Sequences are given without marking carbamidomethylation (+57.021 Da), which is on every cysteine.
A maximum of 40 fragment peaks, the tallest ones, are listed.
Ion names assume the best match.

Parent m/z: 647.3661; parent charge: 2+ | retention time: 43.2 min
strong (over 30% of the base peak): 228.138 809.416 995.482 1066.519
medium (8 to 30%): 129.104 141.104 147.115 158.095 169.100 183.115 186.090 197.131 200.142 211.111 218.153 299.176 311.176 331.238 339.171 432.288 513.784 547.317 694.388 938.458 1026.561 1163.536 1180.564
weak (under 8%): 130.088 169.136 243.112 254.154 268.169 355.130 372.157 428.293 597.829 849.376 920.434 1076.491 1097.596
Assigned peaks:
129.104 y1-H2O
130.088 y1-NH3
147.115 y1
169.136 a2
197.131 b2
268.169 b3
428.293 y4
513.784 y10++
597.829 y12++
1026.561 y10
1097.596 y11
Proposed peptide: VPAPTGDLDAPLK
Confidence in the match: high
Formula: C58H96N14O19 | Mass error: +15.5 ppm | Intensity explained: 16% | Bonds covered: 5 of 12 | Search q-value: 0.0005 | From protein: Elongation factor 4 (lepA, A0A2R7ZZX2) | Location: 189-201 | Measured neutral mass: 1292.718 Da
Looks chimeric with: INAGEDFDTLAK [z=2] - y2 218.153, b2 228.138, b3 299.176, y3 331.238, y4 432.288, y5 547.317, y6 694.388, y7 809.416, y8 938.458, y9 995.482, y10 1066.519, y11 1180.564

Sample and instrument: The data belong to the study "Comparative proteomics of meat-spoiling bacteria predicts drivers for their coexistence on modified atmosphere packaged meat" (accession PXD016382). Experimental condition: material: bacterial cells; medium: meat simulation medium; time: exponential growth phase. The peptides result from digestion with trypsin. Fragmentation by HCD; spectra measured on Q Exactive HF-X.